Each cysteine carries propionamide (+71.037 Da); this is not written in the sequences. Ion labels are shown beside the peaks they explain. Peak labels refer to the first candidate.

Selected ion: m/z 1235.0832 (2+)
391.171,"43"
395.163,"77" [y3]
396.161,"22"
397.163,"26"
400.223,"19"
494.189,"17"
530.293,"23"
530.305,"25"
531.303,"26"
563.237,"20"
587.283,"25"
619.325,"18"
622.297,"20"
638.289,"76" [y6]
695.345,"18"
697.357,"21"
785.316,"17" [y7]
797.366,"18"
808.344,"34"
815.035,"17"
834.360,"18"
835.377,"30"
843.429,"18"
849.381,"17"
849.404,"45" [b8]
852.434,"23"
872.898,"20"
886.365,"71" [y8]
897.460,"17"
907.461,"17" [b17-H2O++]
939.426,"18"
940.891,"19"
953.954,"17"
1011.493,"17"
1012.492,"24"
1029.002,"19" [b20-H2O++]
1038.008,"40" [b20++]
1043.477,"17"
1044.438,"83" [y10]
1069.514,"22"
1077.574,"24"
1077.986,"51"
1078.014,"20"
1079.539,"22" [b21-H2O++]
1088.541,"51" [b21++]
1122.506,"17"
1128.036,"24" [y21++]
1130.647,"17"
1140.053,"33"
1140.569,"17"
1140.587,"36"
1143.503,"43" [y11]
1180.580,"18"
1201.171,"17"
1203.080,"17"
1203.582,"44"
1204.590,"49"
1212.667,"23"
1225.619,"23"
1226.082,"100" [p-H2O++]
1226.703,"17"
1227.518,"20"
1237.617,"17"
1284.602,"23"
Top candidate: LTTPTYGDLNHLVSATM(ox)SGVTTC (confidence 85%)
Formula: C104H169N27O38S2 | Error: -1.8 ppm | Matched intensity: 37% | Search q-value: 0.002 | Observed mass: 2468.152 Da | Cleavage: one end was not made by the enzyme

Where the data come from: Taxonomy: Homo sapiens. Conditions of this sample: material: cerebral cortex; clinical group: chronic traumatic encephalopathy; extract: sarkosyl-insoluble fraction. Digestion of the proteins employed trypsin. Instrument | timsTOF Pro.